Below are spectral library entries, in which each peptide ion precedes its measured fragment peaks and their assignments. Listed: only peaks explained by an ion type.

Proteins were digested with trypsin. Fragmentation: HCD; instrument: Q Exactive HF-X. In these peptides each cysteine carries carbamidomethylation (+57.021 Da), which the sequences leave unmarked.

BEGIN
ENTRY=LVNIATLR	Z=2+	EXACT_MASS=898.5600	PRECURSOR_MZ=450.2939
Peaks
• 175.121|172 "y1"
• 185.167|823 "a2"
• 200.142|129 "internal NI-CO"
• 213.163|249 "b2"
• 214.122|49 "internal VN"
• 228.138|50 "internal NI"
• 327.208|153 "b3"
• 389.256|85 "y3"
• 460.294|396 "y4"
• 573.380|187 "y5"
• 670.398|77 "y6-NH3"
• 687.424|999 "y6"
• 786.493|115 "y7"
END
Confidence: almost certain

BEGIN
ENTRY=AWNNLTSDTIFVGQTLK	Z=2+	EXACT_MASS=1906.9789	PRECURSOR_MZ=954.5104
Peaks
• 129.104|108 "y1-H2O"
• 147.115|149 "y1"
• 159.094|164 "Imm-W"
• 201.101|104 "internal NN-CO"
• 229.096|393 "internal NN"
• 230.132|327 "a2"
• 258.127|709 "b2"
• 260.201|109 "y2"
• 301.134|162 "internal WN"
• 342.182|308 "internal NNL"
• 361.249|237 "y3"
• 372.172|242 "b3"
• 469.189|181 "b4-NH3"
• 486.215|311 "b4"
• 546.332|999 "y5"
• 571.308|184 "a5"
• 582.275|190 "b5-NH3"
• 599.302|427 "b5"
• 645.404|369 "y6"
• 683.325|141 "b6-NH3"
• 792.472|641 "y7"
• 905.559|166 "y8"
• 1006.611|232 "y9"
• 1121.634|232 "y10"
• 1208.668|609 "y11"
• 1309.718|985 "y12"
• 1422.802|188 "y13"
• 1536.852|116 "y14"
END
Confidence: almost certain